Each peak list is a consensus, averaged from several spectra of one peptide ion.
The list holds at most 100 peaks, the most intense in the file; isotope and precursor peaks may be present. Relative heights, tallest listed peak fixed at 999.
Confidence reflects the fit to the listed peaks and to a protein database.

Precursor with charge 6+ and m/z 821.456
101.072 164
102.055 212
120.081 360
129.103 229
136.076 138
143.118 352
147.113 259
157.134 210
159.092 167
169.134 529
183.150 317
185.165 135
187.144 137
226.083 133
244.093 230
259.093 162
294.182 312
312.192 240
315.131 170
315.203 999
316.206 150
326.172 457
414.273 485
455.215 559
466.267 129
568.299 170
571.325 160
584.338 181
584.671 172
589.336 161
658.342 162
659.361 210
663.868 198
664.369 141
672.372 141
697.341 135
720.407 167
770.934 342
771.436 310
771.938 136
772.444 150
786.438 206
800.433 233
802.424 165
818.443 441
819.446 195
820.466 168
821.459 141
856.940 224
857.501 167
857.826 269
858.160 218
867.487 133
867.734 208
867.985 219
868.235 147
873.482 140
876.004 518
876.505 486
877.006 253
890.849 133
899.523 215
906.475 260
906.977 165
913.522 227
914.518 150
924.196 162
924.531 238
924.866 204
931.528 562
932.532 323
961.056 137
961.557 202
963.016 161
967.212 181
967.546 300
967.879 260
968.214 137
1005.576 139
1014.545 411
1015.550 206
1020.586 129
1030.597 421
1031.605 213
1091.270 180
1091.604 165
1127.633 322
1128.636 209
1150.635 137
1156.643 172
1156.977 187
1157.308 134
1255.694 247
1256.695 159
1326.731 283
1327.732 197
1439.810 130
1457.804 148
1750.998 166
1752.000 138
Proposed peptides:
- VAFGTLTQLVLENAPVEEIETVAALSHAVGLPITLAQLDIKEDVPAK, probability 0.99
Modified residues: none
Intensity explained: 76%
Protein: Glycerol dehydrogenase (gldA, P0A9S5)
Position in protein: 275-321
Order taken from the database: V1-L6, T7-Q8, L11-A14, P15-I19, T21-V29, G30-L31, P32-I33, E42-D43, P45-A46
Labelled peaks:
mz,ion
315.203,y3
931.528,b9
455.215,PVEE internal
876.004,y16++
876.505,y16++ isotope
414.273,y4
326.172,PVE internal
818.443,b8
1030.597,b10
1014.545,y9
120.081,immonium F
143.118,a2
770.934,y14++
932.532,b9 isotope
1127.633,y10
294.182,PIT-H2O internal
771.436,y14++ isotope
967.546,y28+++ isotope
1326.731,y12
967.879,y28+++ 2nd isotope
147.113,y1
877.006,y16++ 2nd isotope
1255.694,y11
312.192,PIT internal
924.531,y27+++ isotope
800.433,b8-H2O
244.093,EN internal
129.103,y1-H2O
913.522,b9-H2O
867.985,y16-NH3++ isotope
899.523,y8
1031.605,b10 isotope
102.055,immonium E
1128.636,y10 isotope
786.438,y7
1015.550,y9 isotope
924.866,y27+++ 2nd isotope
961.557,y18++ isotope
663.868,y12++
1327.732,y12 isotope
819.446,b8 isotope
967.212,y28+++
584.338,y16+++
584.671,y16+++ isotope
315.131,ENA internal
568.299,PVEEI internal
720.407,y13++
1750.998,y16
101.072,immonium Q
259.093,EE internal
658.342,y6
924.196,y27+++
589.336,b6
571.325,b6-H2O
1256.695,y11 isotope
914.518,b9-H2O isotope
772.444,y14++ 3rd isotope
316.206,y3 isotope
1457.804,b14
821.459,p^6
664.369,y12++ isotope
672.372,b7-H2O
1752.000,y16 isotope
968.214,y28+++ 3rd isotope
961.056,y18++
771.938,y14++ 2nd isotope
697.341,PVEEIE internal
226.083,EN-H2O internal
867.487,y16-NH3++
1439.810,y13

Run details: In terms of species, the sample is from Escherichia coli. Precursor fragmentation: HCD.